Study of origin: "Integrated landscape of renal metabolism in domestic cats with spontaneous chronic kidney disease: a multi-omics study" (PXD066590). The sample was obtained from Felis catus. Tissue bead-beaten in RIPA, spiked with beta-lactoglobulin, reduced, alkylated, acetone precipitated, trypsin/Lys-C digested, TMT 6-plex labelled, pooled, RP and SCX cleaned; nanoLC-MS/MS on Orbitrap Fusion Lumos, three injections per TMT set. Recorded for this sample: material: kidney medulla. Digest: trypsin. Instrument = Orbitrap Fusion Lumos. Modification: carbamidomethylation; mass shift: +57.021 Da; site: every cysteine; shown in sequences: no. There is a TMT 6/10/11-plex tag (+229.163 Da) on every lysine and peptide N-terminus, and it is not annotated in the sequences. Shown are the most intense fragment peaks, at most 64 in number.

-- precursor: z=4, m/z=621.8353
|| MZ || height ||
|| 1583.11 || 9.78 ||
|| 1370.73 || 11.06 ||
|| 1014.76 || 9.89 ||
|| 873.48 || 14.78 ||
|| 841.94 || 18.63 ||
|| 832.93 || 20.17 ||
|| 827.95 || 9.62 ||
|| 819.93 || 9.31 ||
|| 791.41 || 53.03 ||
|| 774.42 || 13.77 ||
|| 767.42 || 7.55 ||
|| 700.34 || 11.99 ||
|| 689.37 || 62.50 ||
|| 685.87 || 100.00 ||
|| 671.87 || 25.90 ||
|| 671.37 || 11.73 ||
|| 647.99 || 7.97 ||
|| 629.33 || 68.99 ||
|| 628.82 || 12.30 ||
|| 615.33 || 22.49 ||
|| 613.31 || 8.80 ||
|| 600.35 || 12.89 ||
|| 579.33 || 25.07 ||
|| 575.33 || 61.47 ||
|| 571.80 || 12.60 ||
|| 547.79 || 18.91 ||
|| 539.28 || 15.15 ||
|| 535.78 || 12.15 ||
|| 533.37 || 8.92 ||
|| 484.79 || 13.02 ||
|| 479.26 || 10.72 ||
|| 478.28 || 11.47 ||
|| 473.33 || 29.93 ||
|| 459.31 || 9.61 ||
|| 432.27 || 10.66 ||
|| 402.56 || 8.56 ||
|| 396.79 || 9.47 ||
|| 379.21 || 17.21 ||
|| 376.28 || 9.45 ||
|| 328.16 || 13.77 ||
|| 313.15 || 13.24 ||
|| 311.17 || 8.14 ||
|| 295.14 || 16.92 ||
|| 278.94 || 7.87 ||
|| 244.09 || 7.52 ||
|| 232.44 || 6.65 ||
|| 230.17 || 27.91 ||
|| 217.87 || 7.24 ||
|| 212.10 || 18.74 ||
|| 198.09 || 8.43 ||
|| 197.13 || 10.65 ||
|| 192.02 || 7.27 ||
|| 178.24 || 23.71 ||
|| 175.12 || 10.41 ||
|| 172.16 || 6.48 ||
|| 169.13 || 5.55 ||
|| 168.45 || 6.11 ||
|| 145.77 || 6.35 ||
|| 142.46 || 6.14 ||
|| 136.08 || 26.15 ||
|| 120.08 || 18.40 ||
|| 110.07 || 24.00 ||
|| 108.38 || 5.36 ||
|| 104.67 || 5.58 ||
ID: VIEDRDHYIPNTLNPVFGR, near certain, 99%
Modifications: only the fixed ones; Elemental formula: C109[13C]4H175N30[15N]O32; Monoisotopic mass: 2483.3124 Da; Bond coverage: 11 of 18; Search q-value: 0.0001; Protein: C2 domain-containing protein (MYOF, A0ABI7XJ63); Protein's organism: Felis catus; Measured neutral mass: 2483.312 Da
What each peak is:
685.87,b(9) 2+
629.33,b(8) 2+
689.37,y(6)
575.33,y(5)
791.41,b(11) 2+
230.17,intact tag
136.08,immonium Y
110.07,immonium H
832.93,b(12)-H2O 2+
547.79,b(7) 2+
212.10,int(PN)
841.94,b(12) 2+
120.08,immonium F
379.21,y(3)
295.14,int(PNT-H2O)
539.28,b(7)-NH3 2+
313.15,int(PNT)
478.28,y(4)
1370.73,b(9)
479.26,b(6) 2+
197.13,int(PV)
175.12,y(1)
311.17,int(NPV)
169.13,int(PV-CO)